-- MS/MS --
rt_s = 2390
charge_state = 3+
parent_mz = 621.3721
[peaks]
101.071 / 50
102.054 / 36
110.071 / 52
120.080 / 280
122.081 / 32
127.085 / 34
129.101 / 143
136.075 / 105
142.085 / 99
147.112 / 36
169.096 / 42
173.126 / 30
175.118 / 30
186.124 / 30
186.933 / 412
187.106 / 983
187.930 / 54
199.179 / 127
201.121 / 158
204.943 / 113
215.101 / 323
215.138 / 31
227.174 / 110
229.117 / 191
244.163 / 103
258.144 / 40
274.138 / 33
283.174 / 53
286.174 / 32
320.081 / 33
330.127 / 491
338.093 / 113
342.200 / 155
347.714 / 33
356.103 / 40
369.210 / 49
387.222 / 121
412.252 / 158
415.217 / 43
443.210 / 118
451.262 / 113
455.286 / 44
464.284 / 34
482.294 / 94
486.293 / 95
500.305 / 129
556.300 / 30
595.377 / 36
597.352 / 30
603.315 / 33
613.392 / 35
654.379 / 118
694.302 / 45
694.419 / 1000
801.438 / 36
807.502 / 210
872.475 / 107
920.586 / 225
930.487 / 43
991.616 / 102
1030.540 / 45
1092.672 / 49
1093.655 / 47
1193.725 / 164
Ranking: {"DVDIIITTALIPGKPAPK": "99%"}
PTMs: none
Formula: C86H148N20O25
Calculated mass: 1861.0925 Da
Mass error: +1.1 ppm
Bonds covered: 12 of 17
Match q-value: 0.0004
From protein: NAD(P) transhydrogenase subunit alpha (VC_A0563, Q9KM26)
Protein positions: 248-265
Protein's organism: Vibrio cholerae
Matched peaks:
129.101 → y1-H2O
147.112 → y1
169.096 → internal PA
186.124 → internal GK
187.106 → a2
199.179 → internal II-CO
201.121 → internal DI-CO
215.101 → b2
215.138 → internal IT
227.174 → internal II
229.117 → internal DI
244.163 → y2
274.138 → internal TTA
283.174 → internal PGK
286.174 → internal TAL
330.127 → b3
342.200 → internal DII
347.714 → y7(2+)
387.222 → internal ITTA
412.252 → y4
415.217 → a4
443.210 → b4
451.262 → internal PGKPA
455.286 → internal DIII
694.419 → y7
807.502 → y8
920.586 → y9
991.616 → y10
1092.672 → y11
1193.725 → y12

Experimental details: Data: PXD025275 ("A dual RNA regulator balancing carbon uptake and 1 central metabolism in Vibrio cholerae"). The sample was taken from Vibrio cholerae O1 biovar El Tor str. N16961. The sample was digested using trypsin. MS instrument: Q Exactive Plus | fragmentation: HCD.